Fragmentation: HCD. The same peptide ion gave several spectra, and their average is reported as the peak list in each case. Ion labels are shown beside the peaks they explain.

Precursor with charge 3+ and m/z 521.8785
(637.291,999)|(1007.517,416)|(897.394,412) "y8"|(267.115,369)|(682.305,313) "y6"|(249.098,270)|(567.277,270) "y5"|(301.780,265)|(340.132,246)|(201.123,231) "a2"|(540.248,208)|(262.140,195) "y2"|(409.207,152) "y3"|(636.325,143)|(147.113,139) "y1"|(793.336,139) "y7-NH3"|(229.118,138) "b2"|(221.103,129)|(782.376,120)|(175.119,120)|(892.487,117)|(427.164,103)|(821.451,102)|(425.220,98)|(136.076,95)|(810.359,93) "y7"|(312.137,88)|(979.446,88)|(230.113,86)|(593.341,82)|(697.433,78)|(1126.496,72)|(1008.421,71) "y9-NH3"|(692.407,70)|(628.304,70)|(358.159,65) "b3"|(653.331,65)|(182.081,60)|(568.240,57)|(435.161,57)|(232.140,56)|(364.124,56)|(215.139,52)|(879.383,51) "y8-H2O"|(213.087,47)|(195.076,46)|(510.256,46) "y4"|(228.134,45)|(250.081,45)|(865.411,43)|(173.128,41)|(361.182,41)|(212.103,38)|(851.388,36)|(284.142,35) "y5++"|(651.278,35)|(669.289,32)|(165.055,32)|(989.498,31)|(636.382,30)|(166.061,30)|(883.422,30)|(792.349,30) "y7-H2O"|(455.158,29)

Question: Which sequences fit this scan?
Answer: DLET[Phospho]QSQDGTFDK 0.95

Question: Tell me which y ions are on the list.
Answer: y1, y2, y3, y4, y5, y6, y7 and y8.

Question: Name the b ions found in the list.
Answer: b2 and b3.

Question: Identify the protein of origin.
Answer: Small ribosomal subunit protein uS2 (rpsB, P0A7V0), residues 116 to 128.

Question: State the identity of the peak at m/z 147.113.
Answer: The peak at m/z 147.113 is the ion y1, which here means the last residue (K), charge 1+.